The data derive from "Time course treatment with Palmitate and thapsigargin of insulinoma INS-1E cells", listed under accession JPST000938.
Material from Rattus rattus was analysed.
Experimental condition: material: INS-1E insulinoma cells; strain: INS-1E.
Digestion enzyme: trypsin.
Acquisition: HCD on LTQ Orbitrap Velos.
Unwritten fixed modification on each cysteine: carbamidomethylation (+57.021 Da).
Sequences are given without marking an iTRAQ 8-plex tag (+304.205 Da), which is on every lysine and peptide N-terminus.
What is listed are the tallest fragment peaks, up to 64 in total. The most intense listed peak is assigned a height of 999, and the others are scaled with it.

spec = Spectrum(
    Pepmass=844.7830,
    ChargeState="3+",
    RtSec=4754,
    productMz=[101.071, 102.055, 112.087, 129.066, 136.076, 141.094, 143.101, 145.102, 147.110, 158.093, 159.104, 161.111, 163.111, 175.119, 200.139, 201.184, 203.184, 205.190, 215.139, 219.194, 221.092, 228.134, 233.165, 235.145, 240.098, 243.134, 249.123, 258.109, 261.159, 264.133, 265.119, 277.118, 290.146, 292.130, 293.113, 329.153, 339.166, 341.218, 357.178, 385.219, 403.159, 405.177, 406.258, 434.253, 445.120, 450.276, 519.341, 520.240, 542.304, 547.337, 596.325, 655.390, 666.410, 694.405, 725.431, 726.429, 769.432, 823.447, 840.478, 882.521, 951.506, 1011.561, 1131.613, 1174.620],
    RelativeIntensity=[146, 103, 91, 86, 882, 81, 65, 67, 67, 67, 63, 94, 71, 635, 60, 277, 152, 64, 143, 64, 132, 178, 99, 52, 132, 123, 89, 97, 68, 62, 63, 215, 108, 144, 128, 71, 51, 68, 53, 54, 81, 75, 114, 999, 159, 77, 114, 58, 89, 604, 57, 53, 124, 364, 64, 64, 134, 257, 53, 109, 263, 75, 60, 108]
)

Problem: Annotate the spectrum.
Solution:
| m/z | ion |
|---|---|
| 175.119 | y_1 |
| 290.146 | y_2 |
| 450.276 | y_7++ |
| 596.325 | y_9++ |
| 434.253 | b_1 |
| 547.337 | b_2 |
| 694.405 | b_3 |
| 823.447 | b_4 |
| 951.506 | b_5 |
| 158.093 | y_1-NH3 |
| 542.304 | y_4-NH3 |
| 655.390 | y_5-NH3 |
| 769.432 | y_6-NH3 |
| 385.219 | y_6-NH3++ |
| 882.521 | y_7-NH3 |
| 1011.561 | y_8-NH3 |
| 1174.620 | y_9-NH3 |
| 406.258 | a_1 |
| 519.341 | a_2 |
| 666.410 | a_3 |
| 129.066 | internal GA |
| 200.139 | internal IN-CO |
| 215.139 | internal EI-CO |
| 221.092 | internal YG |
| 228.134 | internal IN |
| 233.165 | internal LF-CO |
| 240.098 | internal EQ-H2O |
| 243.134 | internal EI |
| 249.123 | internal FE-CO |
| 258.109 | internal EQ |
| 261.159 | internal LF |
| 264.133 | internal QY-CO |
| 265.119 | internal YE-CO |
| 277.118 | internal FE |
| 292.130 | internal QY |
| 293.113 | internal YE |
| 339.166 | internal EIN-H2O |
| 341.218 | internal INI |
| 357.178 | internal EIN |
| 405.177 | internal FEQ |
| 520.240 | internal YEIN |
| 101.071 | Q immonium |
| 102.055 | E immonium |
| 112.087 | R-NH3 immonium |
| 136.076 | Y immonium |

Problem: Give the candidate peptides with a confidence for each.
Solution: ELFEQYGAVYEINILRDR
P(correct): 99%
Other contenders: none

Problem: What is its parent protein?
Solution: CUGBP Elav-like family member 1 (Celf1, Q4QQT3, Rattus norvegicus), residues 34 to 51; it is shared, with other genes numbering 1.

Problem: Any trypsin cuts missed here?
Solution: The peptide has 1, after R16.

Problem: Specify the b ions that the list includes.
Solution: b1, b2, b3, b4 and b5.